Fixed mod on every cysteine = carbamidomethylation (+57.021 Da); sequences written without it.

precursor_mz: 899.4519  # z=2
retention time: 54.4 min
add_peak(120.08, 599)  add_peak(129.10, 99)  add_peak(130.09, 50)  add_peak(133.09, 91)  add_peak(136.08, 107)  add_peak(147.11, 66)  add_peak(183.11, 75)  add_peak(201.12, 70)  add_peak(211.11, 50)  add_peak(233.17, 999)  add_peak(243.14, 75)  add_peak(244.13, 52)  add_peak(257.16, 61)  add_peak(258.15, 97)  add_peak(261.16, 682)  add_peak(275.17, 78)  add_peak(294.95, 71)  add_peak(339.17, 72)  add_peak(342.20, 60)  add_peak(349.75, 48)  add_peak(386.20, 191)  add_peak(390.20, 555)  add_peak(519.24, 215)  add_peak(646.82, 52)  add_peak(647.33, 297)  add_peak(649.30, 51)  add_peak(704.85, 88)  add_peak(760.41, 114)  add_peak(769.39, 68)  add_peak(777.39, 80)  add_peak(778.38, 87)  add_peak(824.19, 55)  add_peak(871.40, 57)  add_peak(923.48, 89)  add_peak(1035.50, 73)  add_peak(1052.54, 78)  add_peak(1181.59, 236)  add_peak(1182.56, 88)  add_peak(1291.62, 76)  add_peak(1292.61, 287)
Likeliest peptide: FLEVQEEYIKDEQK
Estimated confidence: 99%
PTMs: none
Formula: C81H124N18O28
Theoretical neutral mass: 1796.8832 Da
Precursor mass error: +3.3 ppm
Organism: Homo sapiens
Measured neutral mass: 1796.889 Da
Explained peaks: y1 +K at 147.11, y2 +Q at 275.17, y4 +DE at 519.24, y5 +K at 647.33, y6 +I at 760.41, y7 +Y at 923.48, y8 +E at 1052.54, y9 +E at 1181.59, y11++ +VQ at 704.85, y12++ +E at 769.39, b2 +FL at 261.16, b3 +E at 390.20, y1-H2O at 129.10, y1-NH3 at 130.09, y2-H2O at 257.16, y2-NH3 at 258.15, y3-H2O at 386.20, y8-NH3 at 1035.50, y10-H2O at 1291.62, y10-NH3 at 1292.61, y10-NH3++ at 646.82, a2 at 233.17, internal-LE at 243.14, internal-KD at 244.13, internal-LEV at 342.20, F immonium at 120.08, Y immonium at 136.08

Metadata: The origin of the sample is Homo sapiens. Tandem mass spectra were obtained by HCD.